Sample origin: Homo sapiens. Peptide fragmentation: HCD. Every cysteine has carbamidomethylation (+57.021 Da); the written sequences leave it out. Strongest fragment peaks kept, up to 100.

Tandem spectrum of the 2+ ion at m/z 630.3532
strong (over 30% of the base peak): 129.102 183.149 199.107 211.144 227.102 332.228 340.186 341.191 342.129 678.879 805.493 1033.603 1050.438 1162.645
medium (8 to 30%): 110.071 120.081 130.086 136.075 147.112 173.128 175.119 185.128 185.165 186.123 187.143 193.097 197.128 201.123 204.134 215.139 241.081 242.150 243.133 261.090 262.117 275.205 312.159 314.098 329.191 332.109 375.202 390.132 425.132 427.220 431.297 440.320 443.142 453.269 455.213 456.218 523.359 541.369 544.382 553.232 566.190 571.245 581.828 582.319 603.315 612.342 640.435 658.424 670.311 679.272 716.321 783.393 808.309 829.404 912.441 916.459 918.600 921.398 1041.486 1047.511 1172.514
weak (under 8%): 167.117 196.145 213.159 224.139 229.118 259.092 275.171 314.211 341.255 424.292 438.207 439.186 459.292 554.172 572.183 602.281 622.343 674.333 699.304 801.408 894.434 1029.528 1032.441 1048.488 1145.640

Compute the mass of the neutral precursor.
The calculation (m/z − 1.00728) × 2 returns 1258.692 Da.

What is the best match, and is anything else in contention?
PEDIFNLVGKK
ID confidence: very high, 99%

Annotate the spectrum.
147.112,y1
275.205,y2
332.228,y3
431.297,y4
544.382,y5
658.424,y6
805.493,y7
1033.603,y9
1162.645,y10
581.828,y10++
227.102,b2
342.129,b3
455.213,b4
602.281,b5
716.321,b6
829.404,b7
129.102,y1-H2O
130.086,y1-NH3
699.304,b6-NH3
199.107,a2
427.220,a4
801.408,a7
375.202,int. IFN
120.081,F immonium

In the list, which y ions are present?
y1, y2, y3, y4, y5, y6, y7, y9 and y10.